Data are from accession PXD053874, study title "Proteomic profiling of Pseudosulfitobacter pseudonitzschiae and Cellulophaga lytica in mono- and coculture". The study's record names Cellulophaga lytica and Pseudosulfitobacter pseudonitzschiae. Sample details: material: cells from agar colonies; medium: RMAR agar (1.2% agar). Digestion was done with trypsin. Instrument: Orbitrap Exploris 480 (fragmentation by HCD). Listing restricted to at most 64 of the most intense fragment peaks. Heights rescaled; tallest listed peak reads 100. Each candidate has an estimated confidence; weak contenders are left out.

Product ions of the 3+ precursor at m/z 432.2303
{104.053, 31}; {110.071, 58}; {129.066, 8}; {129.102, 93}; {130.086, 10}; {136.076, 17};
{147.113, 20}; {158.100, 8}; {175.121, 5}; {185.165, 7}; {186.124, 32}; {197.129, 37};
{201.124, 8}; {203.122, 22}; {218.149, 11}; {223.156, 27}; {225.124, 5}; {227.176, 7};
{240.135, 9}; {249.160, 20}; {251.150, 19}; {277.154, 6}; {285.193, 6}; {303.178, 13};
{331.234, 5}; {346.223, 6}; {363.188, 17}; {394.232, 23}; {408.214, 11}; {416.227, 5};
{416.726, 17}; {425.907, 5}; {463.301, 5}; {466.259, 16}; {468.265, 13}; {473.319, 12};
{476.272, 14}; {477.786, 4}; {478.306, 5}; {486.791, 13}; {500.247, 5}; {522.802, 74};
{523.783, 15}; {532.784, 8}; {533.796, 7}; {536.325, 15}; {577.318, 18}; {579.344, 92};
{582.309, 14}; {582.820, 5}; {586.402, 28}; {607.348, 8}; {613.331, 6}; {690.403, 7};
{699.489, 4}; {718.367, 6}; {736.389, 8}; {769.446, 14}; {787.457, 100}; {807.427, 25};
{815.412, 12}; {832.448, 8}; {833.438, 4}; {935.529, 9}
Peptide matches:
- MVEKAEEFIAK 99%
Modifications: none | Molecular formula: C58H95N13O18S | Theoretical neutral mass: 1293.6639 Da | Intensity explained: 27% | Cleavages seen: 10 of 10 | Organism: Cellulophaga lytica | Precursor neutral mass: 1293.669 Da | Order not shown by the fragments: none
Peaks accounted for: 129.102 -> y1-H2O; 104.053 -> imm(M); 807.427 -> y7; 203.122 -> a2; 147.113 -> y1; 523.783 -> y9-H2O²⁺; 582.309 -> y10²⁺; 468.265 -> y8²⁺; 218.149 -> y2; 130.086 -> y1-NH3; 935.529 -> y8; 607.348 -> y5; 736.389 -> y6; 532.784 -> y9²⁺; 201.124 -> y2-NH3; 718.367 -> y6-H2O; 331.234 -> y3; 478.306 -> y4